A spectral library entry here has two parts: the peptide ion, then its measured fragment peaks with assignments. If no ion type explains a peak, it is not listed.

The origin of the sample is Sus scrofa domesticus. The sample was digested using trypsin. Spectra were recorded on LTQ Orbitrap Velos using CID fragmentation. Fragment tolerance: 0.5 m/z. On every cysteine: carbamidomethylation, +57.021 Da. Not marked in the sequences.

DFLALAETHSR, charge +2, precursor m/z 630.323
```text
(235.14, 2225) <a2>
(262.16, 610) <y2>
(263.20, 3003) <b2>
(376.26, 2920) <b3>
(399.30, 671) <y3>
(407.24, 848) <y7²⁺>
(419.30, 671) <a4>
(429.26, 581) <b4-H2O>
(442.72, 955) <y8²⁺>
(447.27, 3394) <b4>
(448.15, 359) <b4 iso1>
(499.47, 4172) <y9²⁺>
(560.22, 1785) <b5>
(561.23, 573) <b5 iso1>
(572.80, 2350) <y10²⁺>
(700.34, 10000) <y6>
(701.37, 3960) <y6 iso1>
(813.37, 5542) <y7>
(814.45, 1820) <y7 iso1>
(884.50, 3091) <y8>
(885.55, 1594) <y8 iso1>
(997.54, 869) <y9>
```
Match confidence: firm